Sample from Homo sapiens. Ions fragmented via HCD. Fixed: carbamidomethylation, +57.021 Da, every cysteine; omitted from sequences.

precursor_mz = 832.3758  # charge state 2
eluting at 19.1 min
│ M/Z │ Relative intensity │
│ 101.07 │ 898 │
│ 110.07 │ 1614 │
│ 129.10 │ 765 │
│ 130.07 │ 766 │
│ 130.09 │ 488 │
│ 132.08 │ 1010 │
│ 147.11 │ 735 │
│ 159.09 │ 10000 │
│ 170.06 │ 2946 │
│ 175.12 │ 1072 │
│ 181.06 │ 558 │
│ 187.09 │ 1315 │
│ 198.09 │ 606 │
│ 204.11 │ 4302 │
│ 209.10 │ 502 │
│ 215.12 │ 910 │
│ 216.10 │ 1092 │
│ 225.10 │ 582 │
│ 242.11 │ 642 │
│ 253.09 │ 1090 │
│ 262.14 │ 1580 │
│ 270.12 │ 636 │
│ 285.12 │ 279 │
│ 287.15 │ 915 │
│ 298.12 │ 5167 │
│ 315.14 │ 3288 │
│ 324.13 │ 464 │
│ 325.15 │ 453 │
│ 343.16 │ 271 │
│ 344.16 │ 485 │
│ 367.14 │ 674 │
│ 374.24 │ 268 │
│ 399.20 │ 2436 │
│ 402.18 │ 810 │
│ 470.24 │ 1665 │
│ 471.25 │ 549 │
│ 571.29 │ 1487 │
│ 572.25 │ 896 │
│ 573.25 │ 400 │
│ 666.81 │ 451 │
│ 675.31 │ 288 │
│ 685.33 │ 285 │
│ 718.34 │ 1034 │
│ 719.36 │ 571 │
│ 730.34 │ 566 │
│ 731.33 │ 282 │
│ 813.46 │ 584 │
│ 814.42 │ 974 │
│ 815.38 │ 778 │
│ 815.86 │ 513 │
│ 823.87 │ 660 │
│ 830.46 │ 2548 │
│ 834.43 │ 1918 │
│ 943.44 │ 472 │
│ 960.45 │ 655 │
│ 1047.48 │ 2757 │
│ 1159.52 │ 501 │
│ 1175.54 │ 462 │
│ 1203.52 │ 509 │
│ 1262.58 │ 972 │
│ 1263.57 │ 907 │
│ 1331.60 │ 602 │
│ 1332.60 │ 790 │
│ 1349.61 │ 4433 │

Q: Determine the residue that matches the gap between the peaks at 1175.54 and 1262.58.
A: Gap: 87.04 | Match: serine (S) | Residue mass: 87.03

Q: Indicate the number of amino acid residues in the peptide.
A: Peptide length = 14 residues.

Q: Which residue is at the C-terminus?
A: K = lysine.

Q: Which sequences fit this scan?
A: WQSSQSQNFTAHDK
Probability correct: 0.99

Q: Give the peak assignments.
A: 101.07 (imm(Q)), 110.07 (imm(H)), 129.10 (y1-H2O+), 130.09 (y1-NH3+), 147.11 (y1+), 159.09 (imm(W)), 198.09 (int QS-H2O), 209.10 (int AH), 216.10 (int QS), 253.09 (int HD), 262.14 (y2+), 287.15 (a2+), 298.12 (b2-NH3+), 315.14 (b2+), 324.13 (int AHD), 399.20 (y3+), 402.18 (b3+), 470.24 (y4+), 571.29 (y5+), 666.81 (y12-NH3++), 675.31 (y12++), 718.34 (y6+), 730.34 (y13-H2O++), 815.38 (y7-NH3+), 823.87 (prec-NH3++), 943.44 (y8-NH3+), 960.45 (y8+), 1047.48 (y9+), 1175.54 (y10+), 1262.58 (y11+), 1331.60 (y12-H2O+), 1332.60 (y12-NH3+), 1349.61 (y12+)

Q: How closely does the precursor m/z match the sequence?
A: Using the theoretical m/z of 832.3766, one obtains an error of -1.0 ppm.

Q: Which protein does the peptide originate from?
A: Torsin-1A-interacting protein 1 (TOR1AIP1, Q5JTV8), residues 261 to 274.

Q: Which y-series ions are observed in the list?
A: y1, y2, y3, y4, y5, y6, y8, y9, y10, y11 and y12.

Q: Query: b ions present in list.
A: b2 and b3.